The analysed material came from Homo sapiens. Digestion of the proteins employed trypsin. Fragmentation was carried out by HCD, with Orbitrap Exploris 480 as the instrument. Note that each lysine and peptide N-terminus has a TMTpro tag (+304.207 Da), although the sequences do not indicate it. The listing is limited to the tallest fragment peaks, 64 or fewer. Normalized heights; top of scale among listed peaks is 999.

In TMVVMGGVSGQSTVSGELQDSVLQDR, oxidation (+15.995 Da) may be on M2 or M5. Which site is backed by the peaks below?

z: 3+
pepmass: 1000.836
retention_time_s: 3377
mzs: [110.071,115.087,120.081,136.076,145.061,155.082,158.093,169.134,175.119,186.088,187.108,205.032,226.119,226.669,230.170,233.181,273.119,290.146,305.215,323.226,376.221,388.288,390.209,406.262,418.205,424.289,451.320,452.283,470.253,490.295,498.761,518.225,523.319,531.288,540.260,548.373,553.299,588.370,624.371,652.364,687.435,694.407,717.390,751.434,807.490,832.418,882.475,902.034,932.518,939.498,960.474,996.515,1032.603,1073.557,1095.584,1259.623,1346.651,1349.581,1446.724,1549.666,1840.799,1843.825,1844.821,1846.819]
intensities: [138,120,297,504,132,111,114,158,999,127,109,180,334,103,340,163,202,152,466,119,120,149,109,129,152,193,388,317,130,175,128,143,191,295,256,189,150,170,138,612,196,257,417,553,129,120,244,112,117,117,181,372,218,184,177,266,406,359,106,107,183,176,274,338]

The ion evidence from b2+ at 553.299, b3+ at 652.364 and b4+ at 751.434 matches a modified M2 and not a modification on M5. Modified at M2: TM[+15.9949]VVMGGVSGQSTVSGELQDSVLQDR.

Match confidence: secure
Labelled peaks: 175.119: y1+ +R | 290.146: y2+ +D | 418.205: y3+ +Q | 531.288: y4+ +L | 717.390: y6+ +SV | 832.418: y7+ +D | 960.474: y8+ +Q | 1073.557: y9+ +L | 1259.623: y11+ +GE | 1346.651: y12+ +S | 406.262: b1+ +T | 553.299: b2+ +M[+15.9949] | 652.364: b3+ +V | 751.434: b4+ +V | 882.475: b5+ +M | 939.498: b6+ +G | 996.515: b7+ +G | 1095.584: b8+ +V | 158.093: y1-NH3+ | 273.119: y2-NH3+ | 588.370: b3-CH4SO+ | 687.435: b4-CH4SO+ | 932.518: b7-CH4SO+ | 624.371: a3+ | 145.061: int. SG | 186.088: int. GQ | 187.108: int. VS | 305.215: whole tag